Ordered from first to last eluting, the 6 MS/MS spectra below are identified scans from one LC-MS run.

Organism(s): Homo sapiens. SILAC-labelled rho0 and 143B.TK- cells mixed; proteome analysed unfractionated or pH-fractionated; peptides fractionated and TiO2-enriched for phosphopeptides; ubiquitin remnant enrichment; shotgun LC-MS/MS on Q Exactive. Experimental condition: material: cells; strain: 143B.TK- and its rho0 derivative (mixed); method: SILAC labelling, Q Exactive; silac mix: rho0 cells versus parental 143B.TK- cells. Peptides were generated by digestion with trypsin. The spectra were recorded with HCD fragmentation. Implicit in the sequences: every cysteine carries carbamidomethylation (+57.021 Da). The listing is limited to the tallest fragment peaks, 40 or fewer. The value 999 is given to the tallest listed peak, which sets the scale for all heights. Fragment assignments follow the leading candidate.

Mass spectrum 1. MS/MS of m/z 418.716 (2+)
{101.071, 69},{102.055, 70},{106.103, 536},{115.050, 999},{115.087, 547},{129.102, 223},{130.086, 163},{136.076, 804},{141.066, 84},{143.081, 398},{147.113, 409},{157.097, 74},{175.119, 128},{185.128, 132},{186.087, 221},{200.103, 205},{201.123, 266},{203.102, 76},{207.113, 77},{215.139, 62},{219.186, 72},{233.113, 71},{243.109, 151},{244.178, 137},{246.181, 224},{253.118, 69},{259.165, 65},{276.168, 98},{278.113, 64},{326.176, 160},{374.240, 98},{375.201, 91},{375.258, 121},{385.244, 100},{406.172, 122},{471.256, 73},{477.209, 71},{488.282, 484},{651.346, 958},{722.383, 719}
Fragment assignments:
imm(Q): 101.071
b1: 115.050
y1-H2O: 129.102
y1-NH3: 130.086
imm(Y): 136.076
y1: 147.113
b2: 186.087
int. NQ: 243.109
y2: 246.181
int. YN: 278.113
y5++: 326.176
y3: 374.240
int. YNQ: 406.172
y4-NH3: 471.256
int. AYNQ: 477.209
y4: 488.282
y5: 651.346
y6: 722.383
Best match: (carb)-AAYNQVK
Probability: 99%
Species: Homo sapiens
Measured neutral mass: 835.417 Da

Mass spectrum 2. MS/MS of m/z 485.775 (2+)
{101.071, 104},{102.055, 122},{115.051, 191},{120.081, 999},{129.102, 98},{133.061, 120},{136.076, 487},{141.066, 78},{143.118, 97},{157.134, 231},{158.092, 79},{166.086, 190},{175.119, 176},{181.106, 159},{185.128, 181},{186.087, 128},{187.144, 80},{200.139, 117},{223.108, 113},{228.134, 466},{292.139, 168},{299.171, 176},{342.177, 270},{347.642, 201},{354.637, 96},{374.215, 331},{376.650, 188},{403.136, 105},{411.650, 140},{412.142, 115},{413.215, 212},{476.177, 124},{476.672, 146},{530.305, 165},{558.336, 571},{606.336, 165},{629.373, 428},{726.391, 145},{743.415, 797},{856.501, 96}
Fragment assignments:
imm(Q): 101.071
b1: 115.051
int. AL-CO: 157.134
y1-NH3: 158.092
y1: 175.119
int. AL: 185.128
int. NA: 186.087
a2: 200.139
b2: 228.134
int. INA: 299.171
b3: 342.177
y3: 374.215
b4: 413.215
y5: 558.336
y6: 629.373
y7-NH3: 726.391
y7: 743.415
y8: 856.501
Best match: (carb)-AINAALAQR
Probability: 99%
Species: Homo sapiens
Measured neutral mass: 969.535 Da

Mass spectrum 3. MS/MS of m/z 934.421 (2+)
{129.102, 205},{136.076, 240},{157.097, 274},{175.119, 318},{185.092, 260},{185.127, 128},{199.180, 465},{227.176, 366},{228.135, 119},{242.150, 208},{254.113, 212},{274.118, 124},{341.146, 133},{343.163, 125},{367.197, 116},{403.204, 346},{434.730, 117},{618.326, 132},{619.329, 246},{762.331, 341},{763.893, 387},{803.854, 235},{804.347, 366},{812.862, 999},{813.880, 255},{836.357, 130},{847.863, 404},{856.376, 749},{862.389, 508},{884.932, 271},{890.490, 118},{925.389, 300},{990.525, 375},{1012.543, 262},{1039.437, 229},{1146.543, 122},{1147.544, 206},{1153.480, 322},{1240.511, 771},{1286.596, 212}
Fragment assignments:
a1: 129.102
imm(Y): 136.076
b1: 157.097
y1: 175.119
int. SP: 185.092
y3: 403.204
y6: 762.331
y14-H2O++: 803.854
y14-NH3++: 804.347
y14++: 812.862
y15-NH3++: 847.863
y15++: 856.376
y7: 925.389
y8: 1039.437
y9: 1153.480
y10: 1240.511
Best match: (carb)-ISPSSLSNNYNNMNNR
Probability: 99%
Species: Homo sapiens
Measured neutral mass: 1866.827 Da

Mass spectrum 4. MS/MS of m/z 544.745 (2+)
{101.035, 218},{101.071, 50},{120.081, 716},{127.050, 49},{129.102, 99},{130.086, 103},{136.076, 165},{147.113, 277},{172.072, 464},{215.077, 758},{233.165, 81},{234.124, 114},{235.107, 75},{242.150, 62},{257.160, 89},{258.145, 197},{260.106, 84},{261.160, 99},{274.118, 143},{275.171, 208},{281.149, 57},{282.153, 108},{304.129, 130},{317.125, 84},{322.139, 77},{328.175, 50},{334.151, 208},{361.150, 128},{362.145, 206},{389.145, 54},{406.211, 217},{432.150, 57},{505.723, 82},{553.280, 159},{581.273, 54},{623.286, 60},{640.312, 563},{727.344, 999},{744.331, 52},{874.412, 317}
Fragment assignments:
b1: 101.035
imm(Q): 101.071
imm(F): 120.081
y1-H2O: 129.102
y1-NH3: 130.086
y1: 147.113
b2: 215.077
int. FS: 235.107
y2-H2O: 257.160
y2-NH3: 258.145
int. MQ: 260.106
y2: 275.171
int. FSS-H2O: 304.129
int. FSS: 322.139
a3: 334.151
b3: 362.145
y3: 406.211
b4-NH3: 432.150
y4: 553.280
y5-NH3: 623.286
y5: 640.312
y6: 727.344
y7: 874.412
Best match: (carb)-GNFSSFMQK
Probability: 99%
Species: Homo sapiens
Measured neutral mass: 1087.475 Da

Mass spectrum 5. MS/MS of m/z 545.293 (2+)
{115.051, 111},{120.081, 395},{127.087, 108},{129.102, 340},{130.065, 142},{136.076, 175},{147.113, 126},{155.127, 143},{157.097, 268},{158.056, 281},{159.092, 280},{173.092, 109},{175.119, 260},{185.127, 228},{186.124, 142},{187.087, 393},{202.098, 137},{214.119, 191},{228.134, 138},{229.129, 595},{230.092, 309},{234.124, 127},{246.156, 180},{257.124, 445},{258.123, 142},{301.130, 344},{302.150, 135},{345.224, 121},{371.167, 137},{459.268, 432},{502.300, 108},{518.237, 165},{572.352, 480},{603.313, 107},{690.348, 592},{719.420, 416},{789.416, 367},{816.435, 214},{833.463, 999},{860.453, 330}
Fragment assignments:
imm(F): 120.081
int. GV-CO: 129.102
int. GV: 157.097
b2: 158.056
y1: 175.119
int. VN-CO: 186.124
int. VN: 214.119
int. LN: 228.134
a3: 229.129
y2: 246.156
b3: 257.124
y3: 345.224
b4: 371.167
y4: 459.268
b5: 518.237
y5: 572.352
y6: 719.420
y7-NH3: 816.435
y7: 833.463
Best match: (carb)-GGVNFLNVAR
Probability: 99%
Species: Homo sapiens
Measured neutral mass: 1088.571 Da

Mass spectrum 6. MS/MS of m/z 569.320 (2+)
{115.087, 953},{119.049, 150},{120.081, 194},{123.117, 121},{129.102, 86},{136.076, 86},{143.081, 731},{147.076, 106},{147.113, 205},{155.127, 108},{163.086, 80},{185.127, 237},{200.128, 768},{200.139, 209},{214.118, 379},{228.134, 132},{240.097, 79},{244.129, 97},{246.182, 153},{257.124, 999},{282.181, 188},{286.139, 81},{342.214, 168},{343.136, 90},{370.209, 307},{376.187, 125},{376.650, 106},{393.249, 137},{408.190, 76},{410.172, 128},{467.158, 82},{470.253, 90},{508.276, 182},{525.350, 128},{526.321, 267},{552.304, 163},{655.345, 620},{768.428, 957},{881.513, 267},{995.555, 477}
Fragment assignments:
a1: 115.087
imm(F): 120.081
y1-H2O: 129.102
b1: 143.081
y1: 147.113
int. NI-CO: 200.139
int. NI: 228.134
b2-NH3: 240.097
y2: 246.182
b2: 257.124
a3: 342.214
b3: 370.209
int. LFD: 376.187
y3: 393.249
int. FDF: 410.172
y4: 508.276
y5: 655.345
y6: 768.428
y7: 881.513
y8: 995.555
Best match: (carb)-VNILFDFVK
Probability: 99%
Species: Homo sapiens
Measured neutral mass: 1136.625 Da